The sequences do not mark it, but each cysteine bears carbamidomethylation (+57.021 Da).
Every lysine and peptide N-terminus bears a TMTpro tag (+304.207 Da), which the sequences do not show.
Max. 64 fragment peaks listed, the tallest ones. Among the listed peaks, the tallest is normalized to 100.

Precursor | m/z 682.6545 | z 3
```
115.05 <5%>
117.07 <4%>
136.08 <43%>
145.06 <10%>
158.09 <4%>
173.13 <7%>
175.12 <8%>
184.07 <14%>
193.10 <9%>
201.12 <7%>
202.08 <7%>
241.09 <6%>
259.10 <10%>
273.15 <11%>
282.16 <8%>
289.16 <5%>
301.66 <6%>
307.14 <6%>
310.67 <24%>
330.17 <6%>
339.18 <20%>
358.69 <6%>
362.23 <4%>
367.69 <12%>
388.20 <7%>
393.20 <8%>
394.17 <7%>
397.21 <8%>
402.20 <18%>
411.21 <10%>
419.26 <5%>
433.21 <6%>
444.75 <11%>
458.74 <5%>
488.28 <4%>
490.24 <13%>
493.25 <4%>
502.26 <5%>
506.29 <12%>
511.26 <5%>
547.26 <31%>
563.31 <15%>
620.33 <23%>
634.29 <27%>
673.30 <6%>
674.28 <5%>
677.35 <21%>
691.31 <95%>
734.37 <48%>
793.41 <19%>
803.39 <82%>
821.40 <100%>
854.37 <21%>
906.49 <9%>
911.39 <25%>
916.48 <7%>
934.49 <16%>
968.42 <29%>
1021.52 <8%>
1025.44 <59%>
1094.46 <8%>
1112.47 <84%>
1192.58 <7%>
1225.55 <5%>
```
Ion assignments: {"175.12": "y(1)", "289.16": "y(3)", "433.21": "y(5)", "490.24": "y(6)", "547.26": "y(7)", "634.29": "y(8)", "691.31": "y(9)", "854.37": "y(10)", "911.39": "y(11)", "968.42": "y(12)", "1025.44": "y(13)", "1112.47": "y(14)", "1225.55": "y(15)", "362.23": "b(1)", "419.26": "b(2)", "506.29": "b(3)", "563.31": "b(4)", "620.33": "b(5)", "677.35": "b(6)", "734.37": "b(7)", "821.40": "b(8)", "934.49": "b(9)", "1021.52": "b(10)", "1192.58": "b(13)", "158.09": "y(1)-17", "673.30": "y(9)-18", "674.28": "y(9)-17", "1094.46": "y(14)-18", "488.28": "b(3)-18", "803.39": "b(8)-18", "916.48": "b(9)-18", "793.41": "a(8)", "906.49": "a(9)", "115.05": "internal-GG", "117.07": "internal-GS-28", "145.06": "internal-GS", "173.13": "internal-SI-28", "184.07": "internal-GSG-18", "201.12": "internal-SI", "202.08": "internal-GSG", "259.10": "internal-GSGG", "136.08": "Y immonium"}
Suggested sequence: GGSGGGGSISGGGYGSGGGSGGR (confidence 99%)
PTMs: only the fixed ones
Elemental formula: C74[13C]7H129N27[15N]2O33
Precursor error: -3.2 ppm
Intensity explained: 82%
Bond coverage: 20 of 22
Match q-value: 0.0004
Protein: Keratin, type II cytoskeletal 2 epidermal (KRT2, P35908)
Taxon: Homo sapiens
Measured neutral mass: 2044.942 Da
Residues whose order the peaks leave open: G19-S20

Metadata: Taxonomy: Homo sapiens. The proteins had been digested by trypsin. Precursors were fragmented using HCD; instrument: Orbitrap Exploris 480.